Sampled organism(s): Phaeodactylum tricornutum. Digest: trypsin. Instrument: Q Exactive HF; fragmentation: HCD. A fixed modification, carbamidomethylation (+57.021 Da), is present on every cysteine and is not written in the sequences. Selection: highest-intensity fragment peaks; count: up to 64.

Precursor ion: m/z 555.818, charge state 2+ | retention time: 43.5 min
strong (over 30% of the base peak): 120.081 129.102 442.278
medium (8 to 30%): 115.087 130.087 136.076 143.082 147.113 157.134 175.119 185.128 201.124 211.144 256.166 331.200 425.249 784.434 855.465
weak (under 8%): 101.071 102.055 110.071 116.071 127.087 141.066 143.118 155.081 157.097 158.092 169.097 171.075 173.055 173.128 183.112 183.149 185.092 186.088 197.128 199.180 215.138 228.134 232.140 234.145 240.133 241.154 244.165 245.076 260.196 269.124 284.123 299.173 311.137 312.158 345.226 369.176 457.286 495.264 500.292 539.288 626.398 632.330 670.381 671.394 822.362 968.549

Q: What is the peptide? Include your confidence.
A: AALANLDPAVR
Match confidence: 0.99

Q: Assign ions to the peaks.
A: 175.12 is y1, 345.23 is y3, 442.28 is y4, 670.38 is y6, 784.43 is y7, 855.47 is y8, 968.55 is y9, 143.08 is b2, 256.17 is b3, 158.09 is y1-NH3, 425.25 is y4-NH3, 539.29 is y5-H2O, 115.09 is a2, 284.12 is DPA internal, 299.17 is LAN internal